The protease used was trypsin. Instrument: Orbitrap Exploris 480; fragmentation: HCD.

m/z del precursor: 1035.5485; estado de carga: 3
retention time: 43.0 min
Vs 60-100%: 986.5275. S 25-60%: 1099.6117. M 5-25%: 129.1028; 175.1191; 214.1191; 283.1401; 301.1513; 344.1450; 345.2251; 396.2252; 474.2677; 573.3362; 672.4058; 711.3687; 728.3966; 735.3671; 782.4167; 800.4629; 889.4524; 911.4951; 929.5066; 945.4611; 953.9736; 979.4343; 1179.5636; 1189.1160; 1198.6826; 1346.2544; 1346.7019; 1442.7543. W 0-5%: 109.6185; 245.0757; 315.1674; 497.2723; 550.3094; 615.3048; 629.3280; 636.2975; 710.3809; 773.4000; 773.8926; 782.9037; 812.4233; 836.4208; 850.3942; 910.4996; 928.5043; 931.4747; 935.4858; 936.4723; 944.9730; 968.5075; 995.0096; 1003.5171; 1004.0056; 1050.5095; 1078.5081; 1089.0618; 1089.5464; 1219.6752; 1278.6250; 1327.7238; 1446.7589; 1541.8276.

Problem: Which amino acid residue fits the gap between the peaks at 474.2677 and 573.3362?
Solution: The interval measures 99.0685 and matches valine (V), residue mass 99.0684.

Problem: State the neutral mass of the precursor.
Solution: Computed: 3103.624 Da. Method: (m/z − 1.00728) × 3.

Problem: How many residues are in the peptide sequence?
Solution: A total of 28 residues.

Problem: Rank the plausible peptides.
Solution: VNSISNITVKYNTEVDEVLGEQVVEGLR [99%]

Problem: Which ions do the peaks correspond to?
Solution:
175.1191 y1
214.1191 b2
245.0757 internal DE
283.1401 b3-H2O
301.1513 b3
315.1674 internal NSI
344.1450 internal EVD
345.2251 y3
396.2252 b4-H2O
474.2677 y4
550.3094 y10++
573.3362 y5
615.3048 b6
672.4058 y6
710.3809 b7-H2O
711.3687 b7-NH3
728.3966 b7
773.4000 b14-H2O++
773.8926 b14-NH3++
800.4629 y7
812.4233 b8-NH3
889.4524 b16++
910.4996 b9-H2O
928.5043 b9
929.5066 y8
944.9730 b17-H2O++
945.4611 b17-NH3++
953.9736 b17++
986.5275 y9
1003.5171 b18++
1089.0618 y19++
1099.6117 y10
1189.1160 y21++
1198.6826 y11
1219.6752 b11
1327.7238 y12
1442.7543 y13
1541.8276 y14